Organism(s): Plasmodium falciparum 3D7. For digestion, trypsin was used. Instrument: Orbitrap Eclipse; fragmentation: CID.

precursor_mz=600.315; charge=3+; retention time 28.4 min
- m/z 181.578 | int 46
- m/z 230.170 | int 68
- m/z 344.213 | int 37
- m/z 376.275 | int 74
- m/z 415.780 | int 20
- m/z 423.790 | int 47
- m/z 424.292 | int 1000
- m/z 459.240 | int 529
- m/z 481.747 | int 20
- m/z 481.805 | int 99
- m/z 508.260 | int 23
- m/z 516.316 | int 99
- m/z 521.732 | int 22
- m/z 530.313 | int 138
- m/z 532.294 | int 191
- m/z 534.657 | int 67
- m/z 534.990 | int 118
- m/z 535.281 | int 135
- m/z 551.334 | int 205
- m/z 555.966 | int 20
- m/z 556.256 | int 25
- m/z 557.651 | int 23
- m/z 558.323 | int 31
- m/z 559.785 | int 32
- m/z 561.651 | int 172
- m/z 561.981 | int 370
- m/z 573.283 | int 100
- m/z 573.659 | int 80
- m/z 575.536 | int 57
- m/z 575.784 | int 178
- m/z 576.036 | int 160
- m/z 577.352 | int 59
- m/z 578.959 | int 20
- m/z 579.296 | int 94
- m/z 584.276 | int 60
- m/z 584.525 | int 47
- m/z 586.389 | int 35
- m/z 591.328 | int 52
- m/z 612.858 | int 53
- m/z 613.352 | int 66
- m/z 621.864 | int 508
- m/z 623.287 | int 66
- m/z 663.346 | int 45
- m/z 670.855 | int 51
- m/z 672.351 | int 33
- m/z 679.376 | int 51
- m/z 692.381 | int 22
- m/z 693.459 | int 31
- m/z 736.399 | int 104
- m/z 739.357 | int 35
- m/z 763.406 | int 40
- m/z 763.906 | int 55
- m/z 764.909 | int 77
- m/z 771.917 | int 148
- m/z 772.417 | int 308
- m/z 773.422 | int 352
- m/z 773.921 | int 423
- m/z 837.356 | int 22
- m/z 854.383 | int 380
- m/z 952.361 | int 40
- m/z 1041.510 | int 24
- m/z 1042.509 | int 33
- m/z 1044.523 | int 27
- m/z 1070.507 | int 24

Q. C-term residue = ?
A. K, that is, lysine.

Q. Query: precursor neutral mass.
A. M = (m/z − 1.00728) × 3 = 1797.923 Da.

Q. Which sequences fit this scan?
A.
1) (+229.16)-NDNPS(+79.97)DNK(+229.16)K(+229.16), 0.99

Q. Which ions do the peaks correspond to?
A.
424.292 → y3^2
459.240 → b2
621.864 → y7-98^2
854.383 → b6-98
573.283 → b3
481.805 → y4^2
516.316 → y5-98^2
376.275 → y1
230.170 → cleaved tag
679.376 → y8-98^2
670.855 → y7^2
663.346 → b8-98^2
952.361 → b6
344.213 → b1
739.357 → b5-98
556.256 → b3-17
415.780 → y3-17^2

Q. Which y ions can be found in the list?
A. y1, y3, y4 and y7.